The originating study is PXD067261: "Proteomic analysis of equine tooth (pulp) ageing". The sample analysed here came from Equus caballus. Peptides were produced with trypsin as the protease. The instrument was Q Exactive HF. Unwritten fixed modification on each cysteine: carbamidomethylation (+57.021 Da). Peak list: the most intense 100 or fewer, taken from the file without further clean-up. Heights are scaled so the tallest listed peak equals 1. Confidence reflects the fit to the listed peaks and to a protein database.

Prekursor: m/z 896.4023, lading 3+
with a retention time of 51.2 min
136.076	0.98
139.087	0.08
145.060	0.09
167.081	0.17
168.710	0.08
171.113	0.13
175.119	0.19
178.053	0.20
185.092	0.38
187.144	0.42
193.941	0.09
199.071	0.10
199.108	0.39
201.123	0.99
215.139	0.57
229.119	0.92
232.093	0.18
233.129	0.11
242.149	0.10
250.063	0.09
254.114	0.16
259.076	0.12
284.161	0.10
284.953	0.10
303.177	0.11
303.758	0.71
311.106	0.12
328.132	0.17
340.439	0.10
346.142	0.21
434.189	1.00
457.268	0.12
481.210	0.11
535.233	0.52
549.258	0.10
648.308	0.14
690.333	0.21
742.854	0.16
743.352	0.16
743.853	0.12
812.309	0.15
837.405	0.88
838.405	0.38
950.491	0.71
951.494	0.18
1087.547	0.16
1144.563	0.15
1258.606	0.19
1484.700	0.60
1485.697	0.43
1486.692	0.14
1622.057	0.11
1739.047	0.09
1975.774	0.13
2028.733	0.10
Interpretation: VEYPTM[+15.9949]YSTDPENGHLFNCIQR [90%]
PTMs: oxidation on M6
Calculated mass: 2686.1792 Da
Share of listed intensity explained: 62%
Cleavages seen: 10 of 21
Protein match: Glutathione S-transferase 3, mitochondrial (MGST3, F6Z037)
Residues: 80-101
Organism: Equus caballus
Order not fixed by the main ion series: V1-E2, Y3-D10, P11-E12, N18-I20
Peak labels: 136.076 imm(Y), 171.113 internal-PT-CO, 175.119 y1, 199.108 internal-PT, 201.123 a2, 229.119 b2, 242.149 internal-IQ, 303.177 y2, 311.106 internal-M[+15.9949]Y, 328.132 internal-PTM[+15.9949]-H2O, 346.142 internal-PTM[+15.9949], 535.233 internal-LFNC, 648.308 internal-PENGHL, 690.333 y5, 742.854 y12++, 743.352 y12++ M+1, 743.853 y12++ M+2, 837.405 y6, 838.405 y6 M+1, 950.491 y7, 951.494 y7 M+1, 1087.547 y8, 1144.563 y9, 1258.606 y10, 1484.700 y12, 1485.697 y12 M+1, 1486.692 y12 M+2